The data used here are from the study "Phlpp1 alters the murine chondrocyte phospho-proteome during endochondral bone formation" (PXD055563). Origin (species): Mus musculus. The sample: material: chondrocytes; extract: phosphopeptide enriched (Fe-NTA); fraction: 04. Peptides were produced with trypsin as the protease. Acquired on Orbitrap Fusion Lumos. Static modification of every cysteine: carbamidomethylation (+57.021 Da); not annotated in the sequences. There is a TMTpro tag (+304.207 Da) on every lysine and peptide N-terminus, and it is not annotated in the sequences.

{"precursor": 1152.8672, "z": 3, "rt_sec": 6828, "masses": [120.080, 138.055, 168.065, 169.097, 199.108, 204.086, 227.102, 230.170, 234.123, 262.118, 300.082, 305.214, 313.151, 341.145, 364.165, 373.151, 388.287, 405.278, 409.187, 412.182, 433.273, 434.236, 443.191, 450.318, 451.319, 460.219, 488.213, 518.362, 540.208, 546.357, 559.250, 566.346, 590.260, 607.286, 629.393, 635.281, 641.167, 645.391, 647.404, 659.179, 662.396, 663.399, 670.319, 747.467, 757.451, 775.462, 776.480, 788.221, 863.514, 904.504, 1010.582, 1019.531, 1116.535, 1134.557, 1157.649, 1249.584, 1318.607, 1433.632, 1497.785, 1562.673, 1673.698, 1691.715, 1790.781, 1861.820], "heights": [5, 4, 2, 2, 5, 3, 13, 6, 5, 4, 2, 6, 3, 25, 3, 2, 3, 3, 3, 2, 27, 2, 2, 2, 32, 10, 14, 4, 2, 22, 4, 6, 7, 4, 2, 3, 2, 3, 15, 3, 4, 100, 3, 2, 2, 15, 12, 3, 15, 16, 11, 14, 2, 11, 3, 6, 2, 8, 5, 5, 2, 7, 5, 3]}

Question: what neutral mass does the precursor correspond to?
Neutral mass = 3 × (m/z − 1.00728) = 3455.580 Da.

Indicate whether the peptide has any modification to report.
Yes, this peptide has phosphorylation on S9.

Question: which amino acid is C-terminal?
Lysine [K].

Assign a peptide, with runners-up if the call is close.
QITQEDDDS(ph)DEEVAPENFFSLPDK (99%)

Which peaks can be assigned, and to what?
y3 (663.399) | y1 (451.319) | b1 (433.273) | internal-PEN (341.145) | b2 (546.357) | b5 (904.504) | y5 (863.514) | b3 (647.404) | b4 (775.462) | internal-PENF (488.213) | b6 (1019.531) | internal-PE (227.102) | y4 (776.480) | b7 (1134.557) | y6 (1010.582) | b10-H3PO4 (1433.632) | b12-H3PO4 (1691.715) | y2 (566.346) | tag ion (305.214) | b8 (1249.584) | b11-H3PO4 (1562.673) | F immonium (120.080) | b13-H3PO4 (1790.781) | internal-NF-CO (234.123) | internal-PE-CO (199.108) | y10 (1497.785) | internal-NF (262.118) | a2 (518.362) | b14-H3PO4 (1861.820) | y7 (1157.649) | internal-NFF (409.187) | y3-H2O (645.391) | a1 (405.278) | internal-PENFF (635.281) | internal-AP (169.097) | b4-H2O (757.451) | internal-APEN (412.182) | b3-H2O (629.393) | b9-H3PO4 (1318.607) | a4 (747.467)

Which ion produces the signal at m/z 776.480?
At m/z 776.480: y4, corresponding to the last 4 residues (LPDK), charge 1+.

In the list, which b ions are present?
b1, b2, b3, b4, b5, b6, b7 and b8.

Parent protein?
Papillary Renal Cell carcinoma (Translocation-associated) (Prcc, Q9EQC8), residues 259 to 282.